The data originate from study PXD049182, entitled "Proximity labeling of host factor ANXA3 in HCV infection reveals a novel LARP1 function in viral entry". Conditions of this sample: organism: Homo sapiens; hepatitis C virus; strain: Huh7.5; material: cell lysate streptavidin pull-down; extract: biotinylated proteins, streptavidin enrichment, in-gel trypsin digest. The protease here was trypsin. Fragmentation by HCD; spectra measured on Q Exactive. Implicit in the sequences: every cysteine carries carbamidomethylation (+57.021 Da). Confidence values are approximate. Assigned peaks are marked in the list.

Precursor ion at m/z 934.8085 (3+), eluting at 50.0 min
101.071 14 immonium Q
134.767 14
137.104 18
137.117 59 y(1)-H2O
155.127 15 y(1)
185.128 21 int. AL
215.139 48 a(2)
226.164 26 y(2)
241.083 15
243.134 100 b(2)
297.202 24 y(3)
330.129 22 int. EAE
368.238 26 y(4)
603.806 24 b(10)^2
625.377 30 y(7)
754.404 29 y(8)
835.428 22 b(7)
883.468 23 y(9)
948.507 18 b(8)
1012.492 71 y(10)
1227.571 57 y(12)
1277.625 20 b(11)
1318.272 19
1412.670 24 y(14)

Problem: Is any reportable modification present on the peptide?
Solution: Yes, specifically a heavy SILAC label on K5 and a heavy SILAC label on K26.

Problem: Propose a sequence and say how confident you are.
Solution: LEAEK[Label:13C(6)15N(2)]QQLEEALNASQEEEGSLAAAK[Label:13C(6)15N(2)], confident, 99%

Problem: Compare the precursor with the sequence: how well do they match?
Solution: Using the theoretical m/z of 934.8040, one obtains an error of +4.8 ppm.